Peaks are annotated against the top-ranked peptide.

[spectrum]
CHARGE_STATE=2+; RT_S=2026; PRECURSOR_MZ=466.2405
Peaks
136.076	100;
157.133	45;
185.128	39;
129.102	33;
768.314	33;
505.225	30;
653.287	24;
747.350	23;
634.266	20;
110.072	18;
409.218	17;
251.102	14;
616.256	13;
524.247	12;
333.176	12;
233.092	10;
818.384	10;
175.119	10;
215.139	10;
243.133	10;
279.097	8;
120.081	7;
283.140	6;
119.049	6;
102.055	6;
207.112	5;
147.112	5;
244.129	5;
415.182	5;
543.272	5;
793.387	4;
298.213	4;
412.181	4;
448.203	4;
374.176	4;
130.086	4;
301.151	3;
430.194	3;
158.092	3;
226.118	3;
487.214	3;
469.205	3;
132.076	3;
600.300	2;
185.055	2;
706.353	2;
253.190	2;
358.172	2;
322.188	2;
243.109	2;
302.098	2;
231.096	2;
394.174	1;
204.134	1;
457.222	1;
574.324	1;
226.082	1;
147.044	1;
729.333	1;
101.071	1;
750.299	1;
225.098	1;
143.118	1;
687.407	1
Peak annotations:
333.176: y3
448.203: y4
505.225: y5
634.266: y6
747.350: y7
374.176: y7++
818.384: y8
185.128: b2
298.213: b3
430.194: y4-H2O
487.214: y5-H2O
616.256: y6-H2O
729.333: y7-H2O
157.133: a2
301.151: GDK internal
302.098: EGD internal
358.172: GDKG internal
415.182: LEGD internal
102.055: E immonium
Sequence: LALEGDKGE (prob. 99%)
Mods: none
Calculated mass: 930.4658 Da
Explained intensity: 37%
Cleavages seen: 6 of 8
Specificity: one end was not made by the enzyme

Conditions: Digestion of the proteins employed trypsin. MS instrument: Q Exactive HF | fragmentation: HCD.